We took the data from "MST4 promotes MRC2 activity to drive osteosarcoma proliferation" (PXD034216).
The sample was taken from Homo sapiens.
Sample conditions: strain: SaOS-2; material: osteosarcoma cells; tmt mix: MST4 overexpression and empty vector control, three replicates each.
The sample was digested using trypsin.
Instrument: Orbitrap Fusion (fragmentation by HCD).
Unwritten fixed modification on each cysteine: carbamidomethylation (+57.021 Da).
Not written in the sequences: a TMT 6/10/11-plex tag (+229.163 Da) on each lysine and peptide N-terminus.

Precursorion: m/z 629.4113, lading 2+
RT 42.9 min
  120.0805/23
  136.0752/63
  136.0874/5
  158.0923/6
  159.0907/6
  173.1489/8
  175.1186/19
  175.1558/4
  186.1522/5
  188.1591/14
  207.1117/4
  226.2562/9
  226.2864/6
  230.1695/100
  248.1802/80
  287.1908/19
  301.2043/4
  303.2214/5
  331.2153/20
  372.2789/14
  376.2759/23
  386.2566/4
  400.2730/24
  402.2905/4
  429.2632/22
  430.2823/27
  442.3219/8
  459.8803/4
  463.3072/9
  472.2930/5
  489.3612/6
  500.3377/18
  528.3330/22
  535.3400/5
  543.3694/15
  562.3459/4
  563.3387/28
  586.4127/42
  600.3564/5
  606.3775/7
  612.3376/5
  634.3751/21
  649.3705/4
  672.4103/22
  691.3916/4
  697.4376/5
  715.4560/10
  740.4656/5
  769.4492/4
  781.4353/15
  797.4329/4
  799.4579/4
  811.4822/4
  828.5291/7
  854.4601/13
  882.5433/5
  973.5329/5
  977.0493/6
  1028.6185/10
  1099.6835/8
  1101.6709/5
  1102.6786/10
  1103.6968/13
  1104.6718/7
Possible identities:
#1 TVIEPLK (prob. 0.99)
Precursor mass error: -2.3 ppm; Bonds covered: 6 of 6; Order not shown by the fragments: none
Peak labels:
y1: 376.2759
y2: 489.3612
y3: 586.4127
y4: 715.4560
y5: 828.5291
b1: 331.2153
b2: 430.2823
b3: 543.3694
b4: 672.4103
b6: 882.5433
y4-18: 697.4376
a1: 303.2214
a2: 402.2905
cleaved tag: 230.1695